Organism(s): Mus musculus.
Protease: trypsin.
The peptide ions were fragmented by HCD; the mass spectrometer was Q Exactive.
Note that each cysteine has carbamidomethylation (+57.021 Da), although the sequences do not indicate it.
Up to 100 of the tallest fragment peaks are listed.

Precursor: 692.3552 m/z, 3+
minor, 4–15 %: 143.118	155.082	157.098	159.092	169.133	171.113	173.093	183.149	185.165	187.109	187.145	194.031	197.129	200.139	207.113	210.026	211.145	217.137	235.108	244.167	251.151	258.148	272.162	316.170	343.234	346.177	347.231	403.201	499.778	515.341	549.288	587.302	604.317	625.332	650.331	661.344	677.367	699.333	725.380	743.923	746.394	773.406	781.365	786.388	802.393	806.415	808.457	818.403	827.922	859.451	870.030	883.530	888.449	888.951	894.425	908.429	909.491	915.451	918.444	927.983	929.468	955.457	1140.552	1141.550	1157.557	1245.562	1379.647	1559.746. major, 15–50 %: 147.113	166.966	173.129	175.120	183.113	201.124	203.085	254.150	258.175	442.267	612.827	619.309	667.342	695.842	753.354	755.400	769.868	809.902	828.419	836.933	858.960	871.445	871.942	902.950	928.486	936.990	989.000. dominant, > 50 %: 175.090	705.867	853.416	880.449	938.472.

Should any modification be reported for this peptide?
Modifications to report: none.

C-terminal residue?
It is arginine (R).

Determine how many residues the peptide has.
It has 17 residues.

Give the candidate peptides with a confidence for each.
{"AMLSYVWPEDRPDLRAR": "99%"}

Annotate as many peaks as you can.
imm W at 159.092, a(2) at 175.090, y(1) at 175.120, b(2) at 203.085, y(4)(2+) at 258.175, b(3) at 316.170, b(4) at 403.201, y(7)(2+) at 442.267, y(8)(2+) at 499.778, y(4) at 515.341, y(14)(3+) at 587.302, y(10)-NH3(2+) at 604.317, y(10)(2+) at 612.827, y(11)(2+) at 705.867, y(12)-H2O(2+) at 746.394, y(12)(2+) at 755.400, y(13)-H2O(2+) at 827.922, y(13)-NH3(2+) at 828.419, y(13)(2+) at 836.933, y(14)-H2O(2+) at 871.445, y(14)-NH3(2+) at 871.942, y(14)(2+) at 880.449, y(7) at 883.530, b(15)(2+) at 915.451, y(15)-H2O(2+) at 927.983, y(15)-NH3(2+) at 928.486, y(15)(2+) at 936.990